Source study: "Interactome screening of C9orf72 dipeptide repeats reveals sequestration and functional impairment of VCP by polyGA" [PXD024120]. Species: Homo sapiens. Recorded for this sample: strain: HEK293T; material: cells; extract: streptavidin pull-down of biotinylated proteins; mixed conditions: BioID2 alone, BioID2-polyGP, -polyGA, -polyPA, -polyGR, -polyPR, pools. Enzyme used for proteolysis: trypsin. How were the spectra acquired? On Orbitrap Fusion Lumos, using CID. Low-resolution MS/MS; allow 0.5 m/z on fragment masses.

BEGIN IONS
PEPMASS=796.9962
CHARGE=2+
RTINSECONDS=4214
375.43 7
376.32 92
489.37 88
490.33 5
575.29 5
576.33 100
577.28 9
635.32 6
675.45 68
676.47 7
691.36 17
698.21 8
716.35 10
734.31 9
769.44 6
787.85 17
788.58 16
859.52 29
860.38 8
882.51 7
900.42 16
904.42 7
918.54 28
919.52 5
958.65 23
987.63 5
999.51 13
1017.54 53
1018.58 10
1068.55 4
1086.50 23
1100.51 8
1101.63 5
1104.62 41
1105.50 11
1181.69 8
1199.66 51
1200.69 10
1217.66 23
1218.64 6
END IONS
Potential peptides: {"LFSSSLVAIVSLK[TMT6plex]": 0.99}
Mods: a TMT 6/10/11-plex tag on K13 | Theoretical neutral mass: 1591.9752 Da | Explained intensity: 87% | Bond coverage: 7 of 12 | Protein match: WD repeat domain phosphoinositide-interacting protein 2 (WIPI2, Q9Y4P8) | Protein's organism: Homo sapiens | Neutral mass: 1591.978 Da | Residues whose order the peaks leave open: L1-L6
Fragment matches: {"y(1)+": 376.32, "y(2)+": 489.37, "y(2)+ iso1": 490.33, "y(3)+": 576.33, "y(3)+ iso1": 577.28, "b(6)+": 635.32, "y(4)+": 675.45, "y(4)+ iso1": 676.47, "b(7)-H2O+": 716.35, "b(7)+": 734.31, "precursor-H2O++": 787.85, "y(5)+": 788.58, "y(6)+": 859.52, "y(6)+ iso1": 860.38, "b(9)-H2O+": 900.42, "b(9)+": 918.54, "b(9)+ iso1": 919.52, "y(7)+": 958.65, "b(10)-H2O+": 999.51, "b(10)+": 1017.54, "b(10)+ iso1": 1018.58, "b(11)+": 1104.62, "b(11)+ iso1": 1105.50, "b(12)-H2O+": 1199.66, "b(12)-H2O+ iso1": 1200.69, "b(12)+": 1217.66, "b(12)+ iso1": 1218.64}